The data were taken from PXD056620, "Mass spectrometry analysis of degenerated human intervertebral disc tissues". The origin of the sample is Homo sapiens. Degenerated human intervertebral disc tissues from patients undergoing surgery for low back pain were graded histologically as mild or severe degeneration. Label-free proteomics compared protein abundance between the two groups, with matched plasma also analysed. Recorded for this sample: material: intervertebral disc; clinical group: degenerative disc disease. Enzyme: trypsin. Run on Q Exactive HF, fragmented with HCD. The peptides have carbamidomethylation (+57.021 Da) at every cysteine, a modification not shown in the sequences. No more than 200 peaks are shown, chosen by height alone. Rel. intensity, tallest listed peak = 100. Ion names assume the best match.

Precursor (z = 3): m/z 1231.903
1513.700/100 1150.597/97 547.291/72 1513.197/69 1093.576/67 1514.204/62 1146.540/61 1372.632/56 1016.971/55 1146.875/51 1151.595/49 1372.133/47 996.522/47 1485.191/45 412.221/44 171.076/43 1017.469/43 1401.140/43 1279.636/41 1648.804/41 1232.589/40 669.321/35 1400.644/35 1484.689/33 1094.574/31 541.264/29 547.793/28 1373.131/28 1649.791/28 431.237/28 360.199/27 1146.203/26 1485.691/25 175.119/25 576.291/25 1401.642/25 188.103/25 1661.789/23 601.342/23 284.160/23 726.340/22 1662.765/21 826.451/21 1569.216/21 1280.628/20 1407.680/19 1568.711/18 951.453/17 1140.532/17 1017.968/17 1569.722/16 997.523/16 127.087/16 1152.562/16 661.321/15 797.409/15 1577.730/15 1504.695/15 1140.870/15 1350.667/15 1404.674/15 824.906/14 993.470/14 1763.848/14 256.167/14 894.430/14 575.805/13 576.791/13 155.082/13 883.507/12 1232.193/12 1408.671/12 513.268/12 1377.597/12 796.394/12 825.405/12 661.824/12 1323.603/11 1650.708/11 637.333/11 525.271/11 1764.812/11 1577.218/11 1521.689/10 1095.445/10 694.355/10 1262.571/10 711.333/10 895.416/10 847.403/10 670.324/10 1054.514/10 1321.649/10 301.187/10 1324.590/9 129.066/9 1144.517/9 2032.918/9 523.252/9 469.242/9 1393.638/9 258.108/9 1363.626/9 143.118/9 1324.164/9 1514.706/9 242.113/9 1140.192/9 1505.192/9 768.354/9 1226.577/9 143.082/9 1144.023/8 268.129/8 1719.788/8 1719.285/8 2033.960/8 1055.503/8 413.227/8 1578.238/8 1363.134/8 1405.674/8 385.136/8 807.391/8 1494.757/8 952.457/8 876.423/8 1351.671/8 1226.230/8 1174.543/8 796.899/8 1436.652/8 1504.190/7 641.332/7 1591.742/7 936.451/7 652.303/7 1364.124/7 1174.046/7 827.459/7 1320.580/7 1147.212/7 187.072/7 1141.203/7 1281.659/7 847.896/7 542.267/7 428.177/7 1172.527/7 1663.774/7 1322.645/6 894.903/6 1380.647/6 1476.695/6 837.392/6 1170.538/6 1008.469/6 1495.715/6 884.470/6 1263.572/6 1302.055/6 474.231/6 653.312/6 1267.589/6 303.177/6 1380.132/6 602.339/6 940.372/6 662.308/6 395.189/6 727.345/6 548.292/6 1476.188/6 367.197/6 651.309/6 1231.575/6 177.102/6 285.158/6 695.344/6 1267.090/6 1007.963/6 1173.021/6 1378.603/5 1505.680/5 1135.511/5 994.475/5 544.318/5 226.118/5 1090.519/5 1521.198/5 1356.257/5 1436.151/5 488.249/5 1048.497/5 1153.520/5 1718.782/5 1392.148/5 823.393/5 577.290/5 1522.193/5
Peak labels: 175.119 = y1, 303.177 = y2, 360.199 = y3, 431.237 = y4, 544.318 = y5, 601.342 = y6, 826.451 = y8, 996.522 = y10, 1093.576 = y11, 547.291 = y11++, 1150.597 = y12, 575.805 = y12++, 1279.636 = y13, 1350.667 = y14, 796.394 = y17++, 1648.804 = y18, 824.906 = y18++, 1763.848 = y19, 2032.918 = y22, 1016.971 = y22++, 1174.046 = y25++, 1267.090 = y27++, 1323.603 = y28++, 1372.133 = y29++, 1400.644 = y30++, 1436.151 = y31++, 1484.689 = y32++, 1513.197 = y33++, 1577.218 = y34++, 1146.203 = y37+++, 129.066 = b2, 258.108 = b3, 428.177 = b5, 541.264 = b6, 669.321 = b7, 726.340 = b8, 823.393 = b9, 894.430 = b10, 951.453 = b11, 1048.497 = b12, 1661.789 = b18, 1172.527 = b26++, 413.227 = y4-H2O, 695.344 = y15-H2O++, 1007.963 = y22-H2O++, 1363.134 = y29-H2O++, 1476.188 = y32-NH3++, 1504.190 = y33-H2O++, 1568.711 = y34-NH3++, 523.252 = b6-H2O, 651.309 = b7-H2O, 876.423 = b10-H2O, 513.268 = a6, 1226.230 = prec-NH3+++, 127.087 = int GP-CO, 143.082 = int P[Oxidation]G-CO, 155.082 = int GP, 171.076 = int P[Oxidation]G, 187.072 = int GE, 226.118 = int PQ, 242.113 = int GPS, 268.129 = int GPP[Oxidation], 284.160 = int P[Oxidation]GL, 385.136 = int PGDD, 412.221 = int P[Oxidation]GLQ, 469.242 = int P[Oxidation]GLQG, 525.271 = int PP[Oxidation]GEK, 542.267 = b6 iso1, 547.793 = y11++ iso1, 548.292 = y11++ iso2, 670.324 = b7 iso1, 727.345 = b8 iso1, 796.899 = y17++ iso1, 825.405 = y18++ iso1, 827.459 = y8 iso1, 952.457 = b11 iso1, 997.523 = y10 iso1, 1008.469 = y22-H2O++ iso1, 1017.469 = y22++ iso1, 1017.968 = y22++ iso2, 1094.574 = y11 iso1, 1146.540 = y37+++ iso1, 1146.875 = y37+++ iso2, 1147.212 = y37+++ iso3, 1151.595 = y12 iso1, 1173.021 = b26++ iso1, 1174.543 = y25++ iso1, 1267.589 = y27++ iso1, 1351.671 = y14 iso1, 1363.626 = y29-H2O++ iso1, 1364.124 = y29-H2O++ iso2, 1372.632 = y29++ iso1, 1373.131 = y29++ iso2, 1401.140 = y30++ iso1, 1401.642 = y30++ iso2, 1436.652 = y31++ iso1, 1476.695 = y32-NH3++ iso1, 1485.191 = y32++ iso1, 1485.691 = y32++ iso2, 1504.695 = y33-H2O++ iso1, 1505.192 = y33-H2O++ iso2, 1513.700 = y33++ iso1, 1514.204 = y33++ iso2, 1514.706 = y33++ iso3, 1569.216 = y34-NH3++ iso1, 1569.722 = y34-NH3++ iso2, 1577.730 = y34++ iso1, 1578.238 = y34++ iso2
What it could be: {"AGEP[Oxidation]GLQGPAGPP[Oxidation]GEKGEPGDDGPSGAEGPP[Oxidation]GPQGLAGQR": 0.70}
Observed mass: 3692.687 Da